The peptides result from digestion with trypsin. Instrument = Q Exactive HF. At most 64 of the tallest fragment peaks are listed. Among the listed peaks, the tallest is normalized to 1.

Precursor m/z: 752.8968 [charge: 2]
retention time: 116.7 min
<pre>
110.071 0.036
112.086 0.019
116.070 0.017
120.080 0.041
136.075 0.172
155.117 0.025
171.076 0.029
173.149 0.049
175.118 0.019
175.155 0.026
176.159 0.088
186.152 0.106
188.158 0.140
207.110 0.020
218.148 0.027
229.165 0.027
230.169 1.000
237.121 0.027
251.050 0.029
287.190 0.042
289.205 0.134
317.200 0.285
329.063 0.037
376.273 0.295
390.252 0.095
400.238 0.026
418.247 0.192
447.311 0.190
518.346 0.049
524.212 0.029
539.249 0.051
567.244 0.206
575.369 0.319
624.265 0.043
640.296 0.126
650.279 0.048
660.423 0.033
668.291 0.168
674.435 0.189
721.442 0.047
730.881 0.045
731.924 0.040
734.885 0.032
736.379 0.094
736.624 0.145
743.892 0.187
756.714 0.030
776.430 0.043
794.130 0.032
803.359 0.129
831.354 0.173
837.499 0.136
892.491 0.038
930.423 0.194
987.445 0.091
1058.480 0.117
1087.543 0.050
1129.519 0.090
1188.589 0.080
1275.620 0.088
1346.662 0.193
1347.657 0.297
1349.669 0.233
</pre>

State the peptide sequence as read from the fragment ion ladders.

The precursor is at m/z 752.8968, its charge is 2+, and its neutral mass is 1503.779 Da.

y ladder, starting at 19.018 for water plus a proton, read from the C-terminus:
y1 376.273: +357.255 = K(+229.16)
y2 447.311: +71.038 = A
y3 518.346: +71.035 = A
y4 575.369: +57.023 = G
y5 674.435: +99.066 = V
y6 837.499: +163.064 = Y
y8 1087.543: +250.044 = a gap that fits C(+45.99) + T (order open)
y9 1188.589: +101.046 = T
Last y ion to whole peptide (MH+): 316.20 = S with the terminal +229.16

Stepping through the b ions from the N-terminus, beginning from a proton (1.007):
b1 317.200: +316.193 = S with the terminal +229.16
b2 418.247: +101.047 = T
b3 567.244: +148.997 = C(+45.99)
b4 668.291: +101.047 = T
b5 831.354: +163.063 = Y
b6 930.423: +99.069 = V
b7 987.445: +57.022 = G
b8 1058.480: +71.035 = A
b9 1129.519: +71.039 = A
From the final b ion to the full peptide (MH+, water subtracted): 357.26 = K(+229.16)

[TMT6plex]-STC[Methylthio]TYVGAAK[TMT6plex], calculated mass 1503.783 Da, is the peptide that was matched.

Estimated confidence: very strong, 99%
Peak identities: 136.075 imm. Y | 230.169 intact tag | 251.050 internal-TC[Methylthio] | 289.205 a1 | 317.200 b1 | 376.273 y1 | 390.252 a2 | 400.238 b2-H2O | 418.247 b2 | 447.311 y2 | 518.346 y3 | 539.249 a3 | 567.244 b3 | 575.369 y4 | 640.296 a4 | 650.279 b4-H2O | 668.291 b4 | 674.435 y5 | 743.892 precursor-H2O^2+ | 803.359 a5 | 831.354 b5 | 837.499 y6 | 930.423 b6 | 987.445 b7 | 1058.480 b8 | 1087.543 y8 | 1129.519 b9 | 1188.589 y9